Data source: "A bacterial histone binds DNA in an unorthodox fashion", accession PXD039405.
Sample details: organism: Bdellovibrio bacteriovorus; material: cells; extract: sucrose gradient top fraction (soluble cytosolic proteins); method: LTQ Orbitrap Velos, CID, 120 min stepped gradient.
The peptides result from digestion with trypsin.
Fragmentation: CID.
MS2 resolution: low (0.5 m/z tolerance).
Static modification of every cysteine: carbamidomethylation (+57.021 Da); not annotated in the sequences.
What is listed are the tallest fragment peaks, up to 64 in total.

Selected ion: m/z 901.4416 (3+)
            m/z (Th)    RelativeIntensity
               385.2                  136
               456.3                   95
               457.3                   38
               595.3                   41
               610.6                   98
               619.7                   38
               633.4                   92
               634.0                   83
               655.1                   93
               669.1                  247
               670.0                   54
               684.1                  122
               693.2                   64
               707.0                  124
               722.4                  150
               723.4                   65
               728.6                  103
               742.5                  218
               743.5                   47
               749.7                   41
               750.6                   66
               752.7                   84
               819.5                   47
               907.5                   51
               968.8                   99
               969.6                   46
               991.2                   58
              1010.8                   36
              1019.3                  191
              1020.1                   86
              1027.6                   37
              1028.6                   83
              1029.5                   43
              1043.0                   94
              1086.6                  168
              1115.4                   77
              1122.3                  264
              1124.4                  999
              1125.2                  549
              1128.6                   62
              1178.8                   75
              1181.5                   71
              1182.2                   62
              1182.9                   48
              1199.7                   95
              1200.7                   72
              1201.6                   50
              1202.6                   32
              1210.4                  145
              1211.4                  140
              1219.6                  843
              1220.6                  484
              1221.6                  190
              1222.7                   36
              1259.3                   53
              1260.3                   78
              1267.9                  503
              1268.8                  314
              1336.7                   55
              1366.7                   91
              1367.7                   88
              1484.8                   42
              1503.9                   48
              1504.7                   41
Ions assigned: {"y5": 722.4, "y7 +AN": 907.5, "y10 +PSQ": 1219.6, "y10++": 610.6, "y11 +F": 1366.7, "y11++": 684.1, "y12 +H": 1503.9, "y12++": 752.7, "y16++": 968.8, "y17++ +T": 1019.3, "y19++ +PI": 1124.4, "y21++ +GD": 1210.4, "y22++ +N[Deamidated]": 1267.9, "b5": 456.3, "b10": 1027.6, "b11 +T": 1128.6, "b12 +A": 1199.7, "b13 +H": 1336.7, "b13++": 669.1, "b14++ +F": 742.5, "b19++": 991.2, "y6-NH3": 819.5, "b5 13C": 457.3, "y5 13C": 723.4, "b12 13C": 1200.7, "y10 13C": 1220.6, "y11 13C": 1367.7, "y12 13C": 1504.7}
Proposed sequence: APN[Deamidated]GDPITFLTAHFPSQANPTYWR (probable)
Elemental formula: C125H176N32O36
Cleavages seen: 12 of 23
Organism: Bdellovibrio bacteriovorus